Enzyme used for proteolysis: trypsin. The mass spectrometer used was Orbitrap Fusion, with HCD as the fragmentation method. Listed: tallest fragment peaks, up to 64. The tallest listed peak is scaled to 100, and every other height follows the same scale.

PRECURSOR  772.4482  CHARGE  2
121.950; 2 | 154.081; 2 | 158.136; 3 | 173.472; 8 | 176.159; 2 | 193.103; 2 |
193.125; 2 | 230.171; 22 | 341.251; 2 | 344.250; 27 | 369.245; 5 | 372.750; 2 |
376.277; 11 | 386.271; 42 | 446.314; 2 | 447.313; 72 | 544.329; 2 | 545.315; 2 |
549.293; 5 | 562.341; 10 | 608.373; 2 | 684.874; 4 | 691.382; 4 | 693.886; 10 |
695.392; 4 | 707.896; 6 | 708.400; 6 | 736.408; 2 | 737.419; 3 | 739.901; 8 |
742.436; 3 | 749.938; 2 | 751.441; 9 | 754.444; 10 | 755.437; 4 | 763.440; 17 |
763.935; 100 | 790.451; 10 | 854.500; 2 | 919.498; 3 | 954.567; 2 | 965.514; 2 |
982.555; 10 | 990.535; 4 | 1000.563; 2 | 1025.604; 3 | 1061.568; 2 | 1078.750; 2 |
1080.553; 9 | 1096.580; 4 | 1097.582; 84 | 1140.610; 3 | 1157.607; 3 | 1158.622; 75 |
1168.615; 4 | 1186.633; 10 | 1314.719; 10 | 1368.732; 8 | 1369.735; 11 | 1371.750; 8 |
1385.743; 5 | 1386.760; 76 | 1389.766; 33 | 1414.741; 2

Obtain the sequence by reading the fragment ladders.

The precursor ion at m/z 772.4482 carries charge 2+, so its neutral mass is 1542.882 Da.

y series, reading in from the C-terminus, initial value water plus a proton (19.018):
y1 376.277: +357.259 = K(+229.16)
y2 447.313: +71.036 = A
y3 562.341: +115.028 = D
y4 691.382: +129.041 = E
y5 790.451: +99.069 = V
y6 919.498: +129.047 = E
y7 990.535: +71.037 = A
y8 1061.568: +71.033 = A
y9 1158.622: +97.054 = P
Remaining mass between the last y ion and MH+: 385.27 = R with the terminal +229.16

b ladder, starting at 1.007 for a proton, read from the N-terminus:
b1 386.271: +385.264 = R with the terminal +229.16
b 754.444: +368.173 = residues not identified by this step
b 982.555: +228.111 = a gap that could be D + L/I, or E + V, or M + P
b 1097.582: +115.027 = D
b 1168.615: +71.033 = A
From the final b ion to the full peptide (MH+, water subtracted): 357.26 = K(+229.16)

The peptide matched here is [TMT6plex]-RPAAEVEDAK[TMT6plex]; its mass is calculated as 1542.877 Da.

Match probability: 99%
Peaks accounted for: 763.935: precursor-NH3 2+; 1097.582: b8; 1158.622: y9; 447.313: y2; 386.271: b1; 230.171: intact tag; 763.440: precursor-H2O 2+; 376.277: y1; 562.341: y3; 754.444: b5; 982.555: b7; 790.451: y5; 1080.553: b8-NH3; 549.293: b8 2+; 1168.615: b9; 990.535: y7; 691.382: y4; 919.498: y6; 737.419: b5-NH3; 1140.610: y9-H2O; 1061.568: y8; 608.373: b4-NH3; 544.329: y3-H2O; 545.315: y3-NH3